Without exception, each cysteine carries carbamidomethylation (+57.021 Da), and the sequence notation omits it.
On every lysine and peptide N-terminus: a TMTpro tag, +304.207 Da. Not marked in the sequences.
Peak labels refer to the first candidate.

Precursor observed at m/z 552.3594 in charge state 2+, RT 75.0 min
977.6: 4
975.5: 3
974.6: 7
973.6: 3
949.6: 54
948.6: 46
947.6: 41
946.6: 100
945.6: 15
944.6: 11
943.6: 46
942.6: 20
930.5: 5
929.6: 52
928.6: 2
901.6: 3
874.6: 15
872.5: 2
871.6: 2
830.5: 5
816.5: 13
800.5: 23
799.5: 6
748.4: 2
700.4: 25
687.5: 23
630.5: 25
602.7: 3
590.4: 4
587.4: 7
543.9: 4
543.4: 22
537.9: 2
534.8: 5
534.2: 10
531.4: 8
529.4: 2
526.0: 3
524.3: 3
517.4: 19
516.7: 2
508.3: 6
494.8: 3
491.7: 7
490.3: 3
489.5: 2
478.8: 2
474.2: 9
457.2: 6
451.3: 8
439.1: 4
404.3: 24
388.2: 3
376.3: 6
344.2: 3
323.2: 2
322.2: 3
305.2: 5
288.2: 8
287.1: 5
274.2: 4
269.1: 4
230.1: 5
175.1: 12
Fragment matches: 175.1 y1, 474.2 y4, 587.4 y5, 700.4 y6, 404.3 b1, 517.4 b2, 630.5 b3, 687.5 b4, 800.5 b5, 929.6 b6, 287.1 y2-NH3, 457.2 y4-NH3, 376.3 a1, 901.6 a6, 543.4 parent-H2O++, 930.5 b6 isotope
Proposed sequence: VLIGLER, confident, 98%
Mods: only the fixed ones
Precursor error: +0.7 ppm
Matched intensity: 34%
Backbone bonds with an ion: 6 of 6
Protein: RecD-like DNA helicase YrrC (KY5_1504, A0A291Q4J5)
Taxon: Streptomyces formicae
Order taken from the database: none

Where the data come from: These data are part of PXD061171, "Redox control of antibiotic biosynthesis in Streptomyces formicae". Source species: Streptomyces formicae. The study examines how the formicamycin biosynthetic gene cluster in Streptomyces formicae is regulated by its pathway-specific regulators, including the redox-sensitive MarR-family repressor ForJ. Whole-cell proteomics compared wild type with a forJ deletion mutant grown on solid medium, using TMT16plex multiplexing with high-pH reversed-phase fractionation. Sample conditions: material: whole-cell biomass; medium: SFM agar; time: 5 days growth. Proteolysis was carried out with trypsin. The measurements used Orbitrap Eclipse as the mass spectrometer and CID for fragmentation. The fragment scans are low resolution (about ±0.5 m/z).